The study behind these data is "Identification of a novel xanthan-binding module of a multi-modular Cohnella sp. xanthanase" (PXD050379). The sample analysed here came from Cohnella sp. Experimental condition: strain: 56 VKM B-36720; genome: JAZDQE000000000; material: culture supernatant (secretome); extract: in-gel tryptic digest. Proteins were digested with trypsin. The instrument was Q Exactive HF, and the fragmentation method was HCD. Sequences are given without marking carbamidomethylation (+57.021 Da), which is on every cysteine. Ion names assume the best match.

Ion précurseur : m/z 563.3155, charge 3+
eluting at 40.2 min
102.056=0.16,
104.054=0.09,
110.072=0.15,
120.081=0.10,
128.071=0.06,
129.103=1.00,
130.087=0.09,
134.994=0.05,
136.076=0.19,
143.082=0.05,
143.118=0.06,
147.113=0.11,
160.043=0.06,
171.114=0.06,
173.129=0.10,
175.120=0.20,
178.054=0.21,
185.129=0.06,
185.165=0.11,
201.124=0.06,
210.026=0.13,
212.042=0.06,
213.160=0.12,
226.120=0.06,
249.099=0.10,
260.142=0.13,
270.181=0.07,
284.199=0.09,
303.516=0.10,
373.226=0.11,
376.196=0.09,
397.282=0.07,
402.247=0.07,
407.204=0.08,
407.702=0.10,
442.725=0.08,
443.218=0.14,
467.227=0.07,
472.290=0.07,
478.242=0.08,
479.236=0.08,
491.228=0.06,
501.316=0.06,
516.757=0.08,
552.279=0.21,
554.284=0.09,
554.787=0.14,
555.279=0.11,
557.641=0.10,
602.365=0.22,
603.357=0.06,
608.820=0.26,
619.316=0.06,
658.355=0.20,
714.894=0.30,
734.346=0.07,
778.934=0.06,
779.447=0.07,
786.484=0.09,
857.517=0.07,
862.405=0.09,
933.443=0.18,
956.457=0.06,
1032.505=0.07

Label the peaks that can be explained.
immonium M	104.05
y1	175.12
b2	260.14
internal VIA	284.20
b3	373.23
y3	376.20
internal LVIA	397.28
y8²⁺	467.23
b4	472.29
y4	491.23
y9²⁺	516.76
y10²⁺	552.28
prec-NH3³⁺	557.64
y11²⁺	608.82
y5	619.32
y12²⁺	658.36
y13²⁺	714.89
y6	734.35
y14²⁺	778.93
y7	862.41
y8	933.44
y9	1032.51

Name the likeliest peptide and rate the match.
MKLVIAVAQDKDSNR, 99%

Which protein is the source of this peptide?
Cyclic-di-AMP receptor (KB449_31200, A0ABT6TSG9, Cohnella hashimotonis), residues 1 to 15.